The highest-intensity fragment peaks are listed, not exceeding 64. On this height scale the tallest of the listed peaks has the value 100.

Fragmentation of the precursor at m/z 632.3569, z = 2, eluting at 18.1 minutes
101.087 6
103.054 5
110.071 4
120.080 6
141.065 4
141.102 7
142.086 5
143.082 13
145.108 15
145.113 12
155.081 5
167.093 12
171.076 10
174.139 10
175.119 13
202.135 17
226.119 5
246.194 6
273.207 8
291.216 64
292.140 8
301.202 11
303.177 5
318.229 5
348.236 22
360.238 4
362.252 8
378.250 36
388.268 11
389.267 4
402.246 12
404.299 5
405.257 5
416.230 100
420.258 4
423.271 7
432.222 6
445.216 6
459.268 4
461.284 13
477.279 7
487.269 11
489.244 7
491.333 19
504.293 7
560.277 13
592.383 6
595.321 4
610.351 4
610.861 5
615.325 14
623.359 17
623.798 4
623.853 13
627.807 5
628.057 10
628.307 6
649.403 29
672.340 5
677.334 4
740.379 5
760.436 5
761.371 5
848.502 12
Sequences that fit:
  [iTRAQ4plex]-GVDAQGTLSK[iTRAQ4plex], probability 0.99
Mods: an iTRAQ 4-plex tag on the N-terminus and an iTRAQ 4-plex tag on K10
Calculated monoisotopic mass: 1262.7074 Da
Mass error: -6.4 ppm
Intensity explained: 54%
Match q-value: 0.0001
Source protein: Myelin basic protein (MBP, P02686)
Residues: 277-286
Species: Homo sapiens
Precursor neutral mass: 1262.699 Da
Residues the ladder does not order: none
Annotation: 291.216: y1; 378.250: y2; 491.333: y3; 592.383: y4; 649.403: y5; 848.502: y7; 202.135: b1; 301.202: b2; 416.230: b3; 487.269: b4; 615.325: b5; 672.340: b6; 360.238: y2-18; 760.436: y6-17; 174.139: a1; 273.207: a2; 459.268: a4; 623.359: prec-18^2; 623.853: prec-17^2

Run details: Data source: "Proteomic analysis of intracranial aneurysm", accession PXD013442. The sample was prepared from Homo sapiens. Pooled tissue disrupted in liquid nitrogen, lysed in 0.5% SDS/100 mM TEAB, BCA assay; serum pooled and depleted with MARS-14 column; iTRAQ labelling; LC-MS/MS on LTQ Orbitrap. Sample details: material: brain vessel tissue; groups in itraq mix: control and three intracranial aneurysm subgroups (pooled). Proteins were subjected to digestion with trypsin. Fragment spectra were generated by HCD and measured on LTQ Orbitrap.